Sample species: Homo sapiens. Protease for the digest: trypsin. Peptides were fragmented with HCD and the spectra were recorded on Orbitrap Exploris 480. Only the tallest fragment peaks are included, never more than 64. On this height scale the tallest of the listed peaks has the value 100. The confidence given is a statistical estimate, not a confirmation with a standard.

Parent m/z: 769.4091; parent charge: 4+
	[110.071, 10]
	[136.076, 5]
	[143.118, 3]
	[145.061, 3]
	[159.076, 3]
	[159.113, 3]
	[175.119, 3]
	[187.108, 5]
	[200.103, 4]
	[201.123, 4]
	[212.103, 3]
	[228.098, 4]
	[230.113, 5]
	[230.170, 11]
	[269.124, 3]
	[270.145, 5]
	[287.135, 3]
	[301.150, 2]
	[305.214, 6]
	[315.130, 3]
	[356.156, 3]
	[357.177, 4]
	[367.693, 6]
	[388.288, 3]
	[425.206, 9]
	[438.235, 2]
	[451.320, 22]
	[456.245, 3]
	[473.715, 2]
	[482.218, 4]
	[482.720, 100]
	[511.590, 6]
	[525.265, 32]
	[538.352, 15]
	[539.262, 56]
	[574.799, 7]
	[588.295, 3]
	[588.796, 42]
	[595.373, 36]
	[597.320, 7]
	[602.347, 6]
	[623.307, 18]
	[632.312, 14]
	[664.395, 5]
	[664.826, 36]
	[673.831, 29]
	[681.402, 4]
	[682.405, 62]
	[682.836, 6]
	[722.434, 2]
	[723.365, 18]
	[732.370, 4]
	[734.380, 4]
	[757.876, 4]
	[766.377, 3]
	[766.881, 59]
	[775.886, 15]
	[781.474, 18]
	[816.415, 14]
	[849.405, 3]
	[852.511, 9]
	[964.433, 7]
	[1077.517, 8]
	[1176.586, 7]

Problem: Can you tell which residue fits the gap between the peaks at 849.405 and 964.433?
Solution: Peak-to-peak difference 115.028; matches aspartate (D), residue mass 115.027.

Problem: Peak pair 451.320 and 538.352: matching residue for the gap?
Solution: The match is serine (S): gap 87.032, residue mass 87.032.

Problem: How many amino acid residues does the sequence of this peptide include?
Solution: 24 residues in total.

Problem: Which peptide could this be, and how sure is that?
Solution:
1. [+304.2071]-YEHDDIVSTVSVLSSGTQAVSGSK[+304.2071], 0.99

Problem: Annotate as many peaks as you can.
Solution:
451.32	y1
538.35	y2
595.37	y3
682.41	y4
781.47	y5
852.51	y6
597.32	b2
734.38	b3
367.69	b3++
849.41	b4
425.21	b4++
964.43	b5
482.72	b5++
1077.52	b6
539.26	b6++
1176.59	b7
588.80	b7++
632.31	b8++
682.84	b9++
732.37	b10++
775.89	b11++
664.40	y4-H2O
473.72	b5-H2O++
623.31	b8-H2O++
673.83	b9-H2O++
723.37	b10-H2O++
766.88	b11-H2O++
816.42	b12-H2O++
145.06	int(SG)
159.08	int(GT)
159.11	int(VS-CO)
187.11	int(VS)
200.10	int(QA)
201.12	int(TV)
212.10	int(TQ-H2O)
230.11	int(TQ)
269.12	int(GTQ-H2O)
287.14	int(GTQ)
301.15	int(TQA)
110.07	imm H
136.08	imm Y
305.21	cleaved tag

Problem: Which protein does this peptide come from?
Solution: Methylosome protein WDR77 (WDR77, Q9BQA1), residues 122 to 145.

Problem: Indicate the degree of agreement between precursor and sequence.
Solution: Computed m/z 769.4089, giving +0.3 ppm error.